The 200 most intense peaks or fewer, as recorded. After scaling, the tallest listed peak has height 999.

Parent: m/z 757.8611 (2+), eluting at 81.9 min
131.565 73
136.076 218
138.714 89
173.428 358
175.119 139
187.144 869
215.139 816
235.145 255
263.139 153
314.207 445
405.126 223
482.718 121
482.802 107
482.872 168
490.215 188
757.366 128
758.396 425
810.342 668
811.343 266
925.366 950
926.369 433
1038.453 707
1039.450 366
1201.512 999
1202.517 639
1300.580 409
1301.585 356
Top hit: TIVYLDGSTQTC(+58.01)R (confidence 0.99)
Modified residues: carboxymethylation on C12
Molecular formula: C63H103N17O24S
Monoisotopic mass: 1513.7083 Da
Mass error: -0.4 ppm
Bond coverage: 6 of 12
Measured neutral mass: 1513.708 Da
Fragment ions: immonium Y = 136.076 | y1 = 175.119 | a2 = 187.144 | b2 = 215.139 | int(VY-CO) = 235.145 | int(VY) = 263.139 | b3 = 314.207 | y7 = 810.342 | y7 iso1 = 811.343 | y8 = 925.366 | y8 iso1 = 926.369 | y9 = 1038.453 | y9 iso1 = 1039.450 | y10 = 1201.512 | y10 iso1 = 1202.517 | y11 = 1300.580 | y11 iso1 = 1301.585

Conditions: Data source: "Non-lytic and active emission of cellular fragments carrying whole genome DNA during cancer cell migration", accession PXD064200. organism=Mus musculus. Enzyme: trypsin. Acquisition instrument: Orbitrap Fusion.